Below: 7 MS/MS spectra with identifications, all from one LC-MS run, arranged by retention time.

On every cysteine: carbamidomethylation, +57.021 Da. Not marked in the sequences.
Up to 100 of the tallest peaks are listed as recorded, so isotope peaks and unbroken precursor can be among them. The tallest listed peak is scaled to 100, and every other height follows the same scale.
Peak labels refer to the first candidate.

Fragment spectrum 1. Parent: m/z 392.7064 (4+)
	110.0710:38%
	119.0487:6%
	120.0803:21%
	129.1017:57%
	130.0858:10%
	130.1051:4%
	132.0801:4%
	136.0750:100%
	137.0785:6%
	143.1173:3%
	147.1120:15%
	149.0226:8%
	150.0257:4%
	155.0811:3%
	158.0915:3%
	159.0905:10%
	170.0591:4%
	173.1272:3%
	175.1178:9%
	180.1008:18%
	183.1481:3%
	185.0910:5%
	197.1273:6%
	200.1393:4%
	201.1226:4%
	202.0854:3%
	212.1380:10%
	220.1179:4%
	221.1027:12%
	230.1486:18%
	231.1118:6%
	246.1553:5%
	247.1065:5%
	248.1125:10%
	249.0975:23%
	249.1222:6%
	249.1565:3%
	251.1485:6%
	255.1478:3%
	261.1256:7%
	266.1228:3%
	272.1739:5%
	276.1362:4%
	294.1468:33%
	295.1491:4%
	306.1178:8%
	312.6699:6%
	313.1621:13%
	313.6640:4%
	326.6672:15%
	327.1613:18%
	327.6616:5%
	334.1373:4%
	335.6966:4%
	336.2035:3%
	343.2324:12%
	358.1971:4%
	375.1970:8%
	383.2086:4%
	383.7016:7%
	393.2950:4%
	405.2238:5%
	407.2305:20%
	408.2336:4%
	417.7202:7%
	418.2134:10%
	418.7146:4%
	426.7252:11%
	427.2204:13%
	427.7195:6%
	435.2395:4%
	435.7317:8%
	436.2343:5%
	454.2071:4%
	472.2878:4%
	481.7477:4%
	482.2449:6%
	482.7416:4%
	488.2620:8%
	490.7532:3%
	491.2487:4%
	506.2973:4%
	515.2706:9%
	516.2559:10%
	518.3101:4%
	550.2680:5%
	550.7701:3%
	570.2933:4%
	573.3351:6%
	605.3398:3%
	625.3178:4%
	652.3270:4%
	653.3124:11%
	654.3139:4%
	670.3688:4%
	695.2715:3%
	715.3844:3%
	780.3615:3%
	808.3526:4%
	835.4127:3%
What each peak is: H immonium at 110.0710; y1-H2O+ at 129.1017; y1-NH3+ at 130.0858; y1-H2O+ isotope at 130.1051; Y immonium at 136.0750; Y immonium isotope at 137.0785; y1+ at 147.1120; int. GP at 155.0811; int. LS-CO at 173.1272; int. LS at 201.1226; y2-CH4SO+ at 230.1486; b2-H2O+ at 248.1125; b2-NH3+ at 249.0975; int. IH at 251.1485; int. LM(ox) at 261.1256; b2+ at 266.1228; y2-H2O+ at 276.1362; y2+ at 294.1468; y2+ isotope at 295.1491; b3-NH3+ at 306.1178; b6-H2O++ at 326.6672; b6-NH3++ at 327.1613; b6-NH3++ isotope at 327.6616; y3-CH4SO+ at 343.2324; b7-H2O++ at 383.2086; b7-NH3++ at 383.7016; int. HGPI at 405.2238; y3+ at 407.2305; y3+ isotope at 408.2336; b8-H2O++ at 426.7252; b8-NH3++ at 427.2204; b8-NH3++ isotope at 427.7195; b8++ at 435.7317; b8++ isotope at 436.2343; b9-H2O++ at 490.7532; b9-NH3++ at 491.2487; y4-CH4SO+ at 506.2973; b5-H2O+ at 515.2706; b5-NH3+ at 516.2559; y4+ at 570.2933; b6-H2O+ at 652.3270; b6-NH3+ at 653.3124; b6-NH3+ isotope at 654.3139
Ranked matches:
1. QHGPIHLSQYLM(ox)K | 99%

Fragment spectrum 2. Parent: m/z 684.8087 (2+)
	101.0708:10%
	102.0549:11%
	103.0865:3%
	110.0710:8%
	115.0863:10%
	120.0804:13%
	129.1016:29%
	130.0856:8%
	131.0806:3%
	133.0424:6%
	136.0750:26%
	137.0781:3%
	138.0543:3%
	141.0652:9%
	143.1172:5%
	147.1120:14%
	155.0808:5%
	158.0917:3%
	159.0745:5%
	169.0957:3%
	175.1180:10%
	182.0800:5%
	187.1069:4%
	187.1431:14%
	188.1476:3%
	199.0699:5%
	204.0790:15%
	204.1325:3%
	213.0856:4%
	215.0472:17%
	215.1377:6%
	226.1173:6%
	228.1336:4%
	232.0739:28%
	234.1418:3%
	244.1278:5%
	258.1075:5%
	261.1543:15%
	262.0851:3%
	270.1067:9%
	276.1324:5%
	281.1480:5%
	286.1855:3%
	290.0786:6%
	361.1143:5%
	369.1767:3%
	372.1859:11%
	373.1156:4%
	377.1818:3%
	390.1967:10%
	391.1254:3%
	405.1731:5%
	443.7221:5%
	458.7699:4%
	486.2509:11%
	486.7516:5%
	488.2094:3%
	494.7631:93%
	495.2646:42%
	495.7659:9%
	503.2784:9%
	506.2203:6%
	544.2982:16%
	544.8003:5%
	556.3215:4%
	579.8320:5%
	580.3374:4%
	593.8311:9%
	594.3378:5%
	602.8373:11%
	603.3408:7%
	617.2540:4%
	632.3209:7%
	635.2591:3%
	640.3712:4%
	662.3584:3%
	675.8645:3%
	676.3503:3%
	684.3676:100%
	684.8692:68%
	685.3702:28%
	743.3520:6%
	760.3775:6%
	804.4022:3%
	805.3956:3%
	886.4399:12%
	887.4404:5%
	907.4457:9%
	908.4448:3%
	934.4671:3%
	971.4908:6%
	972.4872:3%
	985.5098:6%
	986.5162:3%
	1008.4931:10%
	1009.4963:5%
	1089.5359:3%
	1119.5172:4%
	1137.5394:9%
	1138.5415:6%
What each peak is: Q immonium at 101.0708; E immonium at 102.0549; F immonium at 120.0804; y1-H2O+ at 129.1016; y1-NH3+ at 130.0856; C(cam) immonium at 133.0424; y1+ at 147.1120; a2+ at 204.0790; b2+ at 232.0739; y2-NH3+ at 244.1278; y2+ at 261.1543; b3+ at 361.1143; y3-H2O+ at 372.1859; int. CET-H2O at 373.1156; int. TFQ at 377.1818; y3+ at 390.1967; int. CET at 391.1254; int. FQE at 405.1731; y4-NH3+ at 486.2509; y4+ at 503.2784; int. ETFQ at 506.2203; y5+ at 632.3209; y6-NH3+ at 743.3520; y6+ at 760.3775; y7+ at 907.4457; y7+ isotope at 908.4448; y8+ at 1008.4931; y8+ isotope at 1009.4963; y9-H2O+ at 1119.5172; y9+ at 1137.5394; y9+ isotope at 1138.5415
Ranked matches:
1. ACETFQEIENK | 99%

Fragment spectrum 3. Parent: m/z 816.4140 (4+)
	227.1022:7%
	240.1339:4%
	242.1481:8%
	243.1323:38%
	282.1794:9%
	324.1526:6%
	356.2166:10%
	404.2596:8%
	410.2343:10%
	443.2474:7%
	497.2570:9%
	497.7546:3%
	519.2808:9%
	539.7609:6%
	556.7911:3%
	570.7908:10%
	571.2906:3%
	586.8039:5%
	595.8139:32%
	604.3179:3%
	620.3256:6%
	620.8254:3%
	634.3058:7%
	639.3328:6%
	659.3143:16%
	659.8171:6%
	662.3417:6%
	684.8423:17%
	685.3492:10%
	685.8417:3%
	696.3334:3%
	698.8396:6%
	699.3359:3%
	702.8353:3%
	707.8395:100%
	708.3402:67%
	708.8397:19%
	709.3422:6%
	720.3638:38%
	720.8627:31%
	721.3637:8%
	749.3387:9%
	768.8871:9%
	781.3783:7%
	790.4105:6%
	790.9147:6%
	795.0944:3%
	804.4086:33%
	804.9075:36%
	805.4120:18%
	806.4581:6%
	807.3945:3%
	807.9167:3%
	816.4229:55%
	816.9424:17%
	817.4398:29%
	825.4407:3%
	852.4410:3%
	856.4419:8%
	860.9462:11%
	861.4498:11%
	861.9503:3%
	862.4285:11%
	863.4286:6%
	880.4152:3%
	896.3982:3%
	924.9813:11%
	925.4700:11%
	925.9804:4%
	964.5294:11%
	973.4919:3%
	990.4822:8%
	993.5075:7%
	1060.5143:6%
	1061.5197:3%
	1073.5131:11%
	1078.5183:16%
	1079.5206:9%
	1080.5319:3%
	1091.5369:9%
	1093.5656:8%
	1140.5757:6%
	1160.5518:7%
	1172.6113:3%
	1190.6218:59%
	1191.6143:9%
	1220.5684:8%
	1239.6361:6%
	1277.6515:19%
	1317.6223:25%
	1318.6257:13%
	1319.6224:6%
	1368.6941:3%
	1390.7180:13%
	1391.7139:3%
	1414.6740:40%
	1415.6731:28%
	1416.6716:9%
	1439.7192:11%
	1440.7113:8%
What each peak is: int. PE at 227.1022; int. APA at 240.1339; int. QL at 242.1481; int. PAL at 282.1794; int. PPE at 324.1526; y3+ at 404.2596; b9++ at 497.2570; b9++ isotope at 497.7546; y4+ at 519.2808; b10++ at 570.7908; b10++ isotope at 571.2906; b11++ at 620.3256; b11++ isotope at 620.8254; y5+ at 634.3058; y11++ at 659.3143; y11++ isotope at 659.8171; b12++ at 684.8423; b12++ isotope at 685.3492; y12-H2O++ at 698.8396; y12-H2O++ isotope at 699.3359; y12++ at 707.8395; y12++ isotope at 708.3402; y12++ 2nd isotope at 708.8397; y12++ 3rd isotope at 709.3422; b13++ at 720.3638; b13++ isotope at 720.8627; b13++ 2nd isotope at 721.3637; y6+ at 749.3387; b14++ at 768.8871; b15++ at 804.4086; b15++ isotope at 804.9075; b15++ 2nd isotope at 805.4120; b16-NH3++ at 852.4410; b8+ at 856.4419; b16++ at 860.9462; b16++ isotope at 861.4498; b16++ 2nd isotope at 861.9503; y7+ at 862.4285; y7+ isotope at 863.4286; b17++ at 924.9813; y8+ at 990.4822; b9+ at 993.5075; y9-H2O+ at 1073.5131; y9+ at 1091.5369; b10+ at 1140.5757; y10+ at 1220.5684; b11+ at 1239.6361; y11+ at 1317.6223; y11+ isotope at 1318.6257; y11+ 2nd isotope at 1319.6224; b12+ at 1368.6941; y12+ at 1414.6740; y12+ isotope at 1415.6731; y12+ 2nd isotope at 1416.6716; b13+ at 1439.7192; b13+ isotope at 1440.7113
Ranked matches:
1. KLSGDNQLHFVEAPALQPPETQIDDDTKR | 99%

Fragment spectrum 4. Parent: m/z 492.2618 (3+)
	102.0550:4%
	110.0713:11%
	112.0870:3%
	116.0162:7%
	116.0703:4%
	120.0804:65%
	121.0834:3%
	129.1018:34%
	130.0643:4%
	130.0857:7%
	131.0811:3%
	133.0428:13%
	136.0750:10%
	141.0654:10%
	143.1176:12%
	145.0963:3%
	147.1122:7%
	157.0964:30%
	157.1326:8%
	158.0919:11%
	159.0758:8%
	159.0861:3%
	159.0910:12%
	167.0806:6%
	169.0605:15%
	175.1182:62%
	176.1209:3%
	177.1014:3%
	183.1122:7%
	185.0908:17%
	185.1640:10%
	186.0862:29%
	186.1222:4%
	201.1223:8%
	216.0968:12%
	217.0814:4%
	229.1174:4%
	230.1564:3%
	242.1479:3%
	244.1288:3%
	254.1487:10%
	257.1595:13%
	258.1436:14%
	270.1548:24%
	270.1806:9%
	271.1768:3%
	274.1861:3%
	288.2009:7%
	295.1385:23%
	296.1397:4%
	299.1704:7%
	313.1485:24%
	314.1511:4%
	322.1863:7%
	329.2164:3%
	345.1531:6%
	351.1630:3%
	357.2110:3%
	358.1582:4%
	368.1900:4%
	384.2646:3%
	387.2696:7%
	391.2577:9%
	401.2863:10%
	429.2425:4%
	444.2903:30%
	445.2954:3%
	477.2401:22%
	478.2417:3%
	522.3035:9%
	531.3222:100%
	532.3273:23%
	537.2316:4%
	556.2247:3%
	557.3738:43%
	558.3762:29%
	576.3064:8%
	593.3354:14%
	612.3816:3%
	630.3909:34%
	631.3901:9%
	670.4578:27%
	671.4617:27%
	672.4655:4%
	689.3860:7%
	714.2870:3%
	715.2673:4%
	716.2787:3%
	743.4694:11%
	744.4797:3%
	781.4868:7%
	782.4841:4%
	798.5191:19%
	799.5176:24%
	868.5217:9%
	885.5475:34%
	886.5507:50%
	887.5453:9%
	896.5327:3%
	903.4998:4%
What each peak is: R-NH3 immonium at 112.0870; C(cam) immonium at 133.0428; a2+ at 158.0919; b2-NH3+ at 169.0605; y1+ at 175.1182; y1+ isotope at 176.1209; b2+ at 186.0862; int. VSG at 244.1288; y2-NH3+ at 257.1595; int. SGL at 258.1436; int. GLV at 270.1806; a3+ at 271.1768; y2+ at 274.1861; b3+ at 299.1704; int. LVSG at 357.2110; y3+ at 387.2696; y4+ at 444.2903; y4+ isotope at 445.2954; y5+ at 531.3222; y5+ isotope at 532.3273; y6-H2O+ at 612.3816; y6+ at 630.3909; y6+ isotope at 631.3901; b7-H2O+ at 714.2870; b7-NH3+ at 715.2673; y7+ at 743.4694; y8+ at 903.4998
Ranked matches:
1. ANLDGTCLVSGLVR | 99%

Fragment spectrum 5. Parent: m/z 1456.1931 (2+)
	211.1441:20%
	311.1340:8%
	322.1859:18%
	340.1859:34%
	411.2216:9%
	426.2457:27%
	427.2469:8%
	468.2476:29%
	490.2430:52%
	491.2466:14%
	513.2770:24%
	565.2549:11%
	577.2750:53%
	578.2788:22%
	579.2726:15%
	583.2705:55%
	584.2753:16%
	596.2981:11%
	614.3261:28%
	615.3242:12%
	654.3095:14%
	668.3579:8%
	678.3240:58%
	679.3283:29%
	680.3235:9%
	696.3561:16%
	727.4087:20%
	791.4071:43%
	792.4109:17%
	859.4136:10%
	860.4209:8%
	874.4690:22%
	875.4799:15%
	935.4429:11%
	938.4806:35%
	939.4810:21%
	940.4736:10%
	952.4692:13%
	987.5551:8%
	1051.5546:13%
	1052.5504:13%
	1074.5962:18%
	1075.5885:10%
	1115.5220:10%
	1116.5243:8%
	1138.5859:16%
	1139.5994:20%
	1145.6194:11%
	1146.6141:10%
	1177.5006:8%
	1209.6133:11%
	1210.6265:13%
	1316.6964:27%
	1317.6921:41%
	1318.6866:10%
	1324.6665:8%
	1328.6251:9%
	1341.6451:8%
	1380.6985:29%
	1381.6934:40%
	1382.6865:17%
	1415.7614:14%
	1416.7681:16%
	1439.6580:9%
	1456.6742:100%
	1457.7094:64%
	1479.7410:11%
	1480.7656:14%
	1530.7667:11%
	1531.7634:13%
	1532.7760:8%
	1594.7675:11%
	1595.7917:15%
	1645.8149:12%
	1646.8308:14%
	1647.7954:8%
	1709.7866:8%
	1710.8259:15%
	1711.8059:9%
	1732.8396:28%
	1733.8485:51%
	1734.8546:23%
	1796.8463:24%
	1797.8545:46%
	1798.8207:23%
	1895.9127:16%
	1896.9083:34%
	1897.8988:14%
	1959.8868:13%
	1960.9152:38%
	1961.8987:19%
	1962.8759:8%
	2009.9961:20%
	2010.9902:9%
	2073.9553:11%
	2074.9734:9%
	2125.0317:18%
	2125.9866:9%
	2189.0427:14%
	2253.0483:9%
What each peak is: int. PLE at 340.1859; int. APLE at 411.2216; y4-CH4SO+ at 426.2457; y4-CH4SO+ isotope at 427.2469; y4+ at 490.2430; y4+ isotope at 491.2466; y5-CH4SO+ at 513.2770; y5+ at 577.2750; y5+ isotope at 578.2788; b6-NH3+ at 579.2726; int. PLEQD at 583.2705; int. PLEQD isotope at 584.2753; b6+ at 596.2981; y6-CH4SO+ at 614.3261; y6-CH4SO+ isotope at 615.3242; y6+ at 678.3240; y6+ isotope at 679.3283; int. PLEQDL at 696.3561; y7-CH4SO+ at 727.4087; y7+ at 791.4071; y7+ isotope at 792.4109; y8-CH4SO+ at 874.4690; y8-CH4SO+ isotope at 875.4799; b9-NH3+ at 935.4429; y8+ at 938.4806; y8+ isotope at 939.4810; b9+ at 952.4692; y9-CH4SO+ at 987.5551; y9+ at 1051.5546; y9+ isotope at 1052.5504; b10+ at 1115.5220; b10+ isotope at 1116.5243; y10+ at 1138.5859; y10+ isotope at 1139.5994; y11-CH4SO+ at 1145.6194; y11-CH4SO+ isotope at 1146.6141; y11+ at 1209.6133; y11+ isotope at 1210.6265; y13-CH4SO+ at 1316.6964; y13-CH4SO+ isotope at 1317.6921; y13-CH4SO+ 2nd isotope at 1318.6866; y13+ at 1380.6985; y13+ isotope at 1381.6934; y13+ 2nd isotope at 1382.6865; y14-CH4SO+ at 1415.7614; y14-CH4SO+ isotope at 1416.7681; y14+ at 1479.7410; y15+ at 1594.7675; y16-CH4SO+ at 1645.8149; y16-CH4SO+ isotope at 1646.8308; y16+ at 1709.7866; y17-CH4SO+ at 1732.8396; y17-CH4SO+ isotope at 1733.8485; y17-CH4SO+ 2nd isotope at 1734.8546; y17+ at 1796.8463; y17+ isotope at 1797.8545; y18-CH4SO+ at 1895.9127; y18-CH4SO+ isotope at 1896.9083; y18-CH4SO+ 2nd isotope at 1897.8988; y18+ at 1959.8868
Ranked matches:
1. ANAPLEQDLYSDDVGNASLFLTSPM(ox)AR | 99%

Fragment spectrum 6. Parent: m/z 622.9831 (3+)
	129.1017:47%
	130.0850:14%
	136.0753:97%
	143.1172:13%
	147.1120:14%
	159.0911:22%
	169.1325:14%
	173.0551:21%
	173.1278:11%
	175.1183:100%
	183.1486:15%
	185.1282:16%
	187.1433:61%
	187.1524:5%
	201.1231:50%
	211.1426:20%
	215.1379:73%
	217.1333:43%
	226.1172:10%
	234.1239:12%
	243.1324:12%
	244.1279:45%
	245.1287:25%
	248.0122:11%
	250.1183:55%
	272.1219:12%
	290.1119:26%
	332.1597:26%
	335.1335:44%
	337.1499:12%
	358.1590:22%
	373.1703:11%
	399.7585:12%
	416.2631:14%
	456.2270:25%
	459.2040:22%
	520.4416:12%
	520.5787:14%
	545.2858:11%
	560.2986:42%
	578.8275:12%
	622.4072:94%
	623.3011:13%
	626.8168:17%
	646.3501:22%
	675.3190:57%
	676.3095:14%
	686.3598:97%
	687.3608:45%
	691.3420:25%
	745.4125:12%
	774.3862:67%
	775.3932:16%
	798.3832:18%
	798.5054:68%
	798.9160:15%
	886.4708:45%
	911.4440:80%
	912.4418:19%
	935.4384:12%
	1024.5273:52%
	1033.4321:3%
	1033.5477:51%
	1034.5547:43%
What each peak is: W immonium at 159.0911; b2+ at 173.0551; y1+ at 175.1183; a3+ at 244.1279; b3+ at 272.1219; int. LED at 358.1590; b4+ at 373.1703; y7++ at 456.2270; int. TLED at 459.2040; y10++ at 626.8168; y5+ at 675.3190; y11++ at 691.3420; y6+ at 774.3862; y6+ isotope at 775.3932; y7+ at 911.4440; y7+ isotope at 912.4418; y8+ at 1024.5273
Ranked matches:
1. DGVTLEDILHVDQWAR | 99%

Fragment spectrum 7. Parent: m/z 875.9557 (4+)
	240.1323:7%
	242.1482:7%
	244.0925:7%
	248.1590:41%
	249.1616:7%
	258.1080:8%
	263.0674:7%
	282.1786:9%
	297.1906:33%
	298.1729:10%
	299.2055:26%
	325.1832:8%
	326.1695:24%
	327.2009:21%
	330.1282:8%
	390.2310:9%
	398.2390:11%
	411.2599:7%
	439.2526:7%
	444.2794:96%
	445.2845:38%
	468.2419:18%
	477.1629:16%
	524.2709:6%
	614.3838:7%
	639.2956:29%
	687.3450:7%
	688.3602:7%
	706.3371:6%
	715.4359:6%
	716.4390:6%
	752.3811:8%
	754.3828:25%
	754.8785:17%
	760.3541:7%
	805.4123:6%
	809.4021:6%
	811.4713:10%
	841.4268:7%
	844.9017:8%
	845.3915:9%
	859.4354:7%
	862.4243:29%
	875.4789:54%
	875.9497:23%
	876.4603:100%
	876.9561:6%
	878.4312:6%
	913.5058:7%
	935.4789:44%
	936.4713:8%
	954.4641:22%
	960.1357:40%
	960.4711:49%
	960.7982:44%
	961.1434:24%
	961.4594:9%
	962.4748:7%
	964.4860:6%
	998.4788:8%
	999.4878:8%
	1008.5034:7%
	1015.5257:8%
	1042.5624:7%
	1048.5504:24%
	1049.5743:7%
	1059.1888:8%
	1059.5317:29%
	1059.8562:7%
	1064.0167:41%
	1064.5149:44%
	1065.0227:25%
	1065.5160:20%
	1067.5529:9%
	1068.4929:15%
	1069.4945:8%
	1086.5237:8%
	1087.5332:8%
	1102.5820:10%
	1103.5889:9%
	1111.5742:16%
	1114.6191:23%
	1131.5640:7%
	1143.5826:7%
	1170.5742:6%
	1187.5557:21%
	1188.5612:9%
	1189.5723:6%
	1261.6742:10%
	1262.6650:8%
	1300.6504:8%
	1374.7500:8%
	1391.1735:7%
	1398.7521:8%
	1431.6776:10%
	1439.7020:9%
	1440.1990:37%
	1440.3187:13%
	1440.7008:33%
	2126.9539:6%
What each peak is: y2+ at 248.1590; y2+ isotope at 249.1616; int. ALP at 282.1786; int. PAK at 297.1906; a4+ at 299.2055; int. DIP at 326.1695; b4+ at 327.2009; y4+ at 390.2310; int. IPDL at 439.2526; int. PPTLD at 524.2709; int. PPTLDD at 639.2956; y8+ at 805.4123; y16++ at 844.9017; y9-NH3+ at 845.3915; y9+ at 862.4243; precursor++++ at 875.9497; y27+++ at 960.1357; y27+++ isotope at 960.4711; y27+++ 2nd isotope at 960.7982; y10+ at 999.4878; y20++ at 1064.0167; y20++ isotope at 1064.5149; y20++ 2nd isotope at 1065.0227; y20++ 3rd isotope at 1065.5160; y11-H2O+ at 1068.4929; y11-H2O+ isotope at 1069.4945; y11+ at 1086.5237; y11+ isotope at 1087.5332; y21-H2O++ at 1111.5742; y12+ at 1187.5557; y12+ isotope at 1188.5612; y12+ 2nd isotope at 1189.5723; b13+ at 1261.6742; y13+ at 1300.6504; b14+ at 1374.7500; y26++ at 1391.1735; y14+ at 1431.6776; y27++ at 1439.7020
Ranked matches:
1. AAALPAKPPTLDDIPDLIEQMLTSHGEQSAAATK | 99%
Probable second peptide in the scan: DVDM(ox)VTETDVSDVVSNWTGIPVTK (3+, m/z 875.09): b3+ at 330.1282; y4+ at 444.2794; b4+ at 477.1629; y6+ at 614.3838; y7+ at 715.4359; y10+ at 1102.5820

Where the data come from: Sample origin: Phaeodactylum tricornutum. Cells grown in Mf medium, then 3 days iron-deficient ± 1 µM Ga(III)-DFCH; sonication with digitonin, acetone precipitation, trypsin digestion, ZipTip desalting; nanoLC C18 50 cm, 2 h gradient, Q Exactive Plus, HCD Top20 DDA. Recorded for this sample: material: cells. Digestion of the proteins employed trypsin. Spectrometer: Q Exactive Plus.